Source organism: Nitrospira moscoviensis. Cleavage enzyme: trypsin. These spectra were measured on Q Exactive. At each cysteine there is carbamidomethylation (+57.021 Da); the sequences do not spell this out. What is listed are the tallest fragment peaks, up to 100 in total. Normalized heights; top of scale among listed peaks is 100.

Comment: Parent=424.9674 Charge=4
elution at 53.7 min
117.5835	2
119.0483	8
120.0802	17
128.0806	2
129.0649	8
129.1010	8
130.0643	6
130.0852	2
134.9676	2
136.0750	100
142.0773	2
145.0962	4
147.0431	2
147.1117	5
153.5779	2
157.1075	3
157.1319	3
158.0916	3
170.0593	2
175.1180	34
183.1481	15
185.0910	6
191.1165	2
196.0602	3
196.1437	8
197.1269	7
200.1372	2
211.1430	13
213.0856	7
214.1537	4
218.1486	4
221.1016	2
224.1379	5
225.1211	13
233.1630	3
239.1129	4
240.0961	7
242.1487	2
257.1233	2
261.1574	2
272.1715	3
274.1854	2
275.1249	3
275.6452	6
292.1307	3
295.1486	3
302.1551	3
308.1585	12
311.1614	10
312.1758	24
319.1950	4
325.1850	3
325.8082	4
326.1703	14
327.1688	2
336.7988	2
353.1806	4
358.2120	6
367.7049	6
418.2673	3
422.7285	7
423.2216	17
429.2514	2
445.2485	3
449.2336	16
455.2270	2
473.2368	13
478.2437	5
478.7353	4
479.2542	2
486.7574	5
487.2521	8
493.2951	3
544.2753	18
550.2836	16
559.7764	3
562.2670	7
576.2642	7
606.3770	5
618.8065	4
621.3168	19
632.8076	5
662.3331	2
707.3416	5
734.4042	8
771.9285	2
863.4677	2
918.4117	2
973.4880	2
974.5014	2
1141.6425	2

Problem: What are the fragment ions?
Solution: 175.12 (y1 +R), 312.18 (y2 +H), 449.23 (y3 +H), 225.12 (y3^2), 550.28 (y4 +T), 275.65 (y4^2), 621.32 (y5 +A), 311.16 (y5^2), 734.40 (y6 +L), 367.70 (y6^2), 213.09 (b2 +DP), 326.17 (b3 +L), 473.24 (b4 +F), 544.28 (b5 +A), 707.34 (b6 +Y), 157.11 (y1-H2O), 158.09 (y1-NH3), 295.15 (y2-NH3), 302.16 (y5-H2O^2), 422.73 (y7-H2O^2), 423.22 (y7-NH3^2), 973.49 (y8-NH3), 486.76 (y8-H2O^2), 487.25 (y8-NH3^2), 308.16 (b3-H2O), 455.23 (b4-H2O), 185.09 (a2), 183.15 (internal PL-CO), 211.14 (internal PL), 214.15 (internal QL-CO), 221.10 (internal TH-H2O), 233.16 (internal LF-CO), 239.11 (internal TH), 242.15 (internal QL), 257.12 (internal QQ), 261.16 (internal LF), 275.12 (internal HH), 292.13 (internal YQ), 358.21 (internal PLF), 120.08 (imm(F)), 136.08 (imm(Y))

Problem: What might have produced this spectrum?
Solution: DPLFAYQQLATHHR (prob. 99%)